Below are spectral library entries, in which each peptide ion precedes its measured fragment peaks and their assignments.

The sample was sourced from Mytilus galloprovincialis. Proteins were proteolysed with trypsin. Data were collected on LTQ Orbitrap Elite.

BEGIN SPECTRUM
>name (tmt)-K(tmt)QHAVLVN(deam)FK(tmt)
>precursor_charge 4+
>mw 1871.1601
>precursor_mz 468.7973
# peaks
110.07 / 8 = immonium H
120.08 / 7 = immonium F
185.16 / 3
230.17 / 13 = intact tag
235.11 / 4
248.18 / 2
251.25 / 8
253.24 / 7
253.25 / 9
255.25 / 11
257.25 / 9
257.27 / 9
259.27 / 11
261.27 / 11
376.28 / 25 = y1
412.28 / 1
426.27 / 3
461.79 / 2
511.33 / 1
523.34 / 27 = y2
559.43 / 2 = a1
587.43 / 4 = b1
621.34 / 2 = y3-NH3
638.37 / 29 = y3
667.43 / 1
687.49 / 10 = a2
715.49 / 32 = b2
737.44 / 5 = y4
766.45 / 2
781.48 / 1
824.55 / 57 = a3
852.55 / 100 = b3
879.59 / 3
895.59 / 28 = a4
923.58 / 81 = b4
936.59 / 4
994.66 / 16 = a5
1022.65 / 28 = b5
1107.74 / 4 = a6
1135.74 / 4 = b6
END SPECTRUM
Conf.: confident, 99%

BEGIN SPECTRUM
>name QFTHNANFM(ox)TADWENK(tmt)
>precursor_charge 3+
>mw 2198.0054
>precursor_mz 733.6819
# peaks
104.05 / 16 = immonium M
110.07 / 37 = immonium H
132.08 / 12
136.08 / 85
145.10 / 10
159.09 / 97 = immonium W
170.06 / 17
230.17 / 91 = intact tag
231.11 / 11
239.12 / 12 = internal TH
248.14 / 10 = a2
248.18 / 40
251.25 / 77
252.11 / 12 = internal HN
253.26 / 85
255.25 / 100
255.26 / 88
257.26 / 25
259.26 / 17
259.28 / 15
274.12 / 18
376.28 / 47 = y1
444.62 / 11
469.22 / 12
490.32 / 93 = y2
497.22 / 16 = b4-NH3
601.35 / 12 = y3-H2O
611.26 / 40 = b5-NH3
619.36 / 80 = y3
682.30 / 28 = b6-NH3
699.32 / 20 = b6
795.35 / 31 = b7-H2O
796.34 / 36 = b7-NH3
805.45 / 31 = y4
813.37 / 32 = b7
920.47 / 13 = y5
959.42 / 13
960.40 / 9
976.43 / 19
1092.55 / 10
END SPECTRUM
Conf.: confident, 99%